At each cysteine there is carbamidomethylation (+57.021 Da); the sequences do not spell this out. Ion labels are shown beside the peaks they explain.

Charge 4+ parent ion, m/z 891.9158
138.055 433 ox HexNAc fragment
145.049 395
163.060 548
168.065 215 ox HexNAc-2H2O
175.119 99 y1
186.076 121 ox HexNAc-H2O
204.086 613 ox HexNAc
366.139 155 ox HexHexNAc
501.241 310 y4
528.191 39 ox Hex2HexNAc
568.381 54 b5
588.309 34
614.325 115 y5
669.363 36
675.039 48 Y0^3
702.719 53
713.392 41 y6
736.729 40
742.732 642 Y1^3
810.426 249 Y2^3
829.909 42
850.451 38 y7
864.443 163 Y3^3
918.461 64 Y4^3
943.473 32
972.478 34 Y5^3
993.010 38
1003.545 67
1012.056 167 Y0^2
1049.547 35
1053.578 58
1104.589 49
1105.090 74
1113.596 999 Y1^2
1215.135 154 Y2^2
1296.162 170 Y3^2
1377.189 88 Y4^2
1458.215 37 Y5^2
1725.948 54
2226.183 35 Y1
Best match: KLVQVGIYN(+1540.53)GTHVIPNDR as its M+1 isotope (90%)
Elemental formula: C148H243N29O71
Monoisotopic mass: 3562.6296 Da
Cleavages seen: 6 of 17
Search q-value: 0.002
Protein's organism: Mus musculus

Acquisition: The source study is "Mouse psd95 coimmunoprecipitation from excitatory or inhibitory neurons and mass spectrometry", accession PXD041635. The sample was taken from Mus musculus. Recorded for this sample: genotype: PSD95-GFP knock-in, Cre in CaMKII excitatory neurons; neuron type: excitatory; extract: GFP nanobody pull-down of PSD95 complexes. The enzyme used for digestion was trypsin. Data were collected with HCD fragmentation on LTQ.